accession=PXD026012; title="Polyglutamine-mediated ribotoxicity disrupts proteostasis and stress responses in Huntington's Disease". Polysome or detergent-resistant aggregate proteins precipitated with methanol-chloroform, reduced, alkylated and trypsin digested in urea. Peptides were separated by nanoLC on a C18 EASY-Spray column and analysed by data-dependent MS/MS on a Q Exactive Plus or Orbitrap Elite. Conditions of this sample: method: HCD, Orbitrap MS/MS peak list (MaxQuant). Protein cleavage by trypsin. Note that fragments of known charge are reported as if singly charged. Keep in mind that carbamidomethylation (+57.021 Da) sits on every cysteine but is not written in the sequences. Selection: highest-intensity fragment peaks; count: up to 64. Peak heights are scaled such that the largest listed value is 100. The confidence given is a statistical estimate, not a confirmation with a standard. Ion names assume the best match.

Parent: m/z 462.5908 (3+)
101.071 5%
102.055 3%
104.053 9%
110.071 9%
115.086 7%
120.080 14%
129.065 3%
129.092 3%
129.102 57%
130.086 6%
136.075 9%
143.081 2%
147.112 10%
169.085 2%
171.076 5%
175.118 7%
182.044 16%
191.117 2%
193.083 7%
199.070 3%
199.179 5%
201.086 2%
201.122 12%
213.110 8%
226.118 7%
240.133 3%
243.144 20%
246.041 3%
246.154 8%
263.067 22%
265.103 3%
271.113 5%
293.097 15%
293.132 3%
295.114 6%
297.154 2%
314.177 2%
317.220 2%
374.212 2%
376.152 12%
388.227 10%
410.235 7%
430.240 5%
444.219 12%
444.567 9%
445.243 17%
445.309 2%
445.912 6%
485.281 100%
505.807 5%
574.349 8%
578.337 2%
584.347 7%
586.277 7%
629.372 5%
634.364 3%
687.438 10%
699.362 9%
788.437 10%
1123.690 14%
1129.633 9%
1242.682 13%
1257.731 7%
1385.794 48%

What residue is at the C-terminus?
Residue: arginine (R).

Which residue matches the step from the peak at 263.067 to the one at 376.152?
Here the gap is 113.085, a match for leucine or isoleucine (L/I) with its residue mass of 113.084.

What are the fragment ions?
imm(M) (104.053), y1 (175.118), b2-CH4SO (199.070), internal PAA (240.133), y5^2+ (243.144), y2 (246.154), b2 (263.067), b3 (376.152), y4 (388.227), internal M(ox)LLA (445.243), y5 (485.281), y10^2+ (505.807), y6 (584.347), y11 (1123.690)

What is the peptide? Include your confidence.
DM(ox)LLANKVPAAAR, near certain

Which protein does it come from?
Putative ribosomal protein uL10-like (RPLP0P6, Q8NHW5, Homo sapiens), residues 100 to 112; the same sequence is also encoded elsewhere (other genes: 2).

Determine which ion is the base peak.
Assignment for m/z 485.281: y5, i.e. the last 5 residues (PAAAR), charge 1+.